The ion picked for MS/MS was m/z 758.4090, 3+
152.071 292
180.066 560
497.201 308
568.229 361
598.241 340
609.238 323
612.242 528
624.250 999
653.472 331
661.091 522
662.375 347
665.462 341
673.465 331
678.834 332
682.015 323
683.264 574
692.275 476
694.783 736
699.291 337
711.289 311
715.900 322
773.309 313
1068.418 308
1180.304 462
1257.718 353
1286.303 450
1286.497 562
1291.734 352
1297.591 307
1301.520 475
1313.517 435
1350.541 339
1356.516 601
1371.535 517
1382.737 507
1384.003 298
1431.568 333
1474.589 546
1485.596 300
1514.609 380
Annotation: none made
Plausible peptides:
* YSARLSVRDHIFSQQHISK via the M+1 peak 0.25
Precursor neutral mass: 2272.205 Da (M+1 peak)

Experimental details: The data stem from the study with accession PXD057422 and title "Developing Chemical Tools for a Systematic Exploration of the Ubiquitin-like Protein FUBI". Species sampled: Homo sapiens. The proteins had been digested by trypsin. Run on Orbitrap Exploris 480. Processing: isotope clusters collapsed and converted to charge 1; other peaks left as measured.